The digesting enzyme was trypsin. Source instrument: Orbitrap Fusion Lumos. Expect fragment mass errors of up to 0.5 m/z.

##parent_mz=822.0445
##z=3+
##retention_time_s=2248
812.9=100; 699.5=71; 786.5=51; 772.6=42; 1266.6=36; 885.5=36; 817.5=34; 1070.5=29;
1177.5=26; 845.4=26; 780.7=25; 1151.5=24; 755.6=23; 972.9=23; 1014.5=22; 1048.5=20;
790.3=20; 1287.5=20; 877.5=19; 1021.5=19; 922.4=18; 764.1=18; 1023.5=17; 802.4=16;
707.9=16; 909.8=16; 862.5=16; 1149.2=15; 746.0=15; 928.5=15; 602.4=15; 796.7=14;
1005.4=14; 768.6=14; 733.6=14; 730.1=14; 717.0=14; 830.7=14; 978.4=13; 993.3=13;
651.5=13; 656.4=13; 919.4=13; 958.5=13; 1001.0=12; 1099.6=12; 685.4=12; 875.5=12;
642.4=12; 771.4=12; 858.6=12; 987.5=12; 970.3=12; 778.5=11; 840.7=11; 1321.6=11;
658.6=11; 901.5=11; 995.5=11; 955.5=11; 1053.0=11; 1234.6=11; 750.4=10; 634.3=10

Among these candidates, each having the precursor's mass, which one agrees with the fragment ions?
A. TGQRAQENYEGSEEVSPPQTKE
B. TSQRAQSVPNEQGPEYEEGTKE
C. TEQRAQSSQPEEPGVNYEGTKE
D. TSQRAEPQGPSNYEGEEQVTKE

The answer is TGQRAQENYEGSEEVSPPQTKE, option A. Number of matched b and y ions: 13 for A, 4 for B, 4 for C and 7 for D.

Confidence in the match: firm
Matched peaks: 602.4 -> y5; 642.4 -> b6; 699.5 -> y6; 771.4 -> b7; 786.5 -> y7; 790.3 -> b14^2 or y14^2; 885.5 -> y8 or b8; 1014.5 -> y9; 1048.5 -> b9; 1177.5 -> b10; 1234.6 -> b11; 1287.5 -> y12; 1321.6 -> b12